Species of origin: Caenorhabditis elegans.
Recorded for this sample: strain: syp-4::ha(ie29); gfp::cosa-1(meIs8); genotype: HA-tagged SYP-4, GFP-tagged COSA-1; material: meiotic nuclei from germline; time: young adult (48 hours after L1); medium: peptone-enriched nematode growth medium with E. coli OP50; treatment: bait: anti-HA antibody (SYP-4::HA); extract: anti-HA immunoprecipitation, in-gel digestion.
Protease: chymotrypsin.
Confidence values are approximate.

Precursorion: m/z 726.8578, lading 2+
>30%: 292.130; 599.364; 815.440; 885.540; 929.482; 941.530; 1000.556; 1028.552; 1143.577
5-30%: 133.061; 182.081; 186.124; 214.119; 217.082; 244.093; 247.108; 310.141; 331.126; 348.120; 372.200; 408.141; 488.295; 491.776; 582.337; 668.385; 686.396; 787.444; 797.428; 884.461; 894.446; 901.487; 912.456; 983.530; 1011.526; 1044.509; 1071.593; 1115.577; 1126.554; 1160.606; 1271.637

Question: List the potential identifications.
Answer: RSAGVKSENVDQY - 0.99

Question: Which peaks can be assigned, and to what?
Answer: 182.08 -> y1, 186.12 -> internal NV-CO, 214.12 -> internal NV, 217.08 -> internal SE, 244.09 -> internal EN, 292.13 -> y2-H2O, 310.14 -> y2, 331.13 -> internal SEN, 372.20 -> b4, 408.14 -> y3-NH3, 582.34 -> b6-NH3, 599.36 -> b6, 668.39 -> b7-H2O, 686.40 -> b7, 787.44 -> a8, 797.43 -> b8-H2O, 815.44 -> b8, 901.49 -> a9, 912.46 -> b9-NH3, 929.48 -> b9, 1000.56 -> a10, 1011.53 -> b10-NH3, 1028.55 -> b10, 1115.58 -> a11, 1126.55 -> b11-NH3, 1143.58 -> b11, 1271.64 -> b12

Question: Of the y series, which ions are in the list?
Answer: y1 and y2.

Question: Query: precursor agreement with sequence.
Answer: m/z (calc) = 726.8575; error = +0.4 ppm.

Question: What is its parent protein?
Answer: Large ribosomal subunit protein mL50 (mrpl-50, Q22623), residues 111 to 123.